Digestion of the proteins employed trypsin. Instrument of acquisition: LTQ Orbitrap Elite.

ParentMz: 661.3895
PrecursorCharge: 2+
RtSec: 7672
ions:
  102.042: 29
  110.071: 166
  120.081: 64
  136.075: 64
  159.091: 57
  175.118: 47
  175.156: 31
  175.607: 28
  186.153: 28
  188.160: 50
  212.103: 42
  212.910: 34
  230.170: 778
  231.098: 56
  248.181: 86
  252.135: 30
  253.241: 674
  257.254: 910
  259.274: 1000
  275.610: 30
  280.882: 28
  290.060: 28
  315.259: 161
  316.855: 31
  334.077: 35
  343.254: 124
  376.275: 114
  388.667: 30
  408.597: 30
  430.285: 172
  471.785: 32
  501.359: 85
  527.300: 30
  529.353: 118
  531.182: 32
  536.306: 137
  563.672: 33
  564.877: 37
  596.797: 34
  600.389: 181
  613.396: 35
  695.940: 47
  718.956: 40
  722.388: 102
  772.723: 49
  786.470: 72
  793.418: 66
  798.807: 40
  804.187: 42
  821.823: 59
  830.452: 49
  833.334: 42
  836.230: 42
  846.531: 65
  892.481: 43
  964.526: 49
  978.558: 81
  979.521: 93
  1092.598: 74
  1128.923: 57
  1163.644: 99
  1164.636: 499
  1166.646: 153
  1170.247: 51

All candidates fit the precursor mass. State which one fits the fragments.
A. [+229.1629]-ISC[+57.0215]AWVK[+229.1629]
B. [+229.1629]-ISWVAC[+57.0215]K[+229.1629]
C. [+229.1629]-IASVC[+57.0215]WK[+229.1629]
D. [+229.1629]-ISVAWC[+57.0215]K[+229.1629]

Best fit: D

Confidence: confident
Matched peaks: 159.09: immonium W, 230.17: whole tag, 315.26: a1, 343.25: b1, 376.28: y1, 430.29: b2, 501.36: a3, 529.35: b3, 536.31: y2, 600.39: b4, 722.39: y3, 786.47: b5, 793.42: y4, 892.48: y5, 979.52: y6